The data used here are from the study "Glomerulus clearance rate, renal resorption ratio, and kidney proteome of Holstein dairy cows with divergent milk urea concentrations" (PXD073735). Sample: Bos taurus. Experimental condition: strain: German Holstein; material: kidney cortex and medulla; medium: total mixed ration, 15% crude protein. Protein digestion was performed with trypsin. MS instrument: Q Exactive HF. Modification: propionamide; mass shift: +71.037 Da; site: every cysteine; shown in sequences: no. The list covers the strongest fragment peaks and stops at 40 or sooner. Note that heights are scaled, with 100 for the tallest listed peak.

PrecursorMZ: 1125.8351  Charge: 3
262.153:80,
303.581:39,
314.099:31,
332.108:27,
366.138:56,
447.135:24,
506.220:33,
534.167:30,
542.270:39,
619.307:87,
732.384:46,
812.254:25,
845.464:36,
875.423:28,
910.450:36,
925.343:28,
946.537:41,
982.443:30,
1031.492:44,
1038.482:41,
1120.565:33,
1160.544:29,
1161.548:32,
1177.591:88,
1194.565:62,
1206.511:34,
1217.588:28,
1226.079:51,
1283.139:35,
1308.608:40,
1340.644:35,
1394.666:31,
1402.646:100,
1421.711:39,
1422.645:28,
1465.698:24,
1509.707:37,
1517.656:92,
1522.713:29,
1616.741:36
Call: DSEDSYDIIFDLHNTTSNMGCTLILEDSR (99%)
Mods: only the fixed ones; Chemical formula: C141H219N37O55S2; Precursor mass error: -2.5 ppm; Share of listed intensity explained: 57%; Backbone bonds with an ion: 17 of 28; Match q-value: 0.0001
Peaks accounted for:
1177.59: y10
619.31: y5
262.15: y2
1226.08: y21(2+)
732.38: y6
1038.48: y18(2+)
946.54: y8
1308.61: y11
1509.71: y13
845.46: y7
1206.51: b21-H2O(2+)
1120.57: y9
506.22: y4
1161.55: y10-NH3 M+1
314.10: b3-H2O
534.17: b5
1160.54: y10-NH3
1522.71: y26(2+)
1217.59: y21-NH3(2+)
925.34: b8
1422.65: y12
332.11: b3
812.25: b7
447.14: b4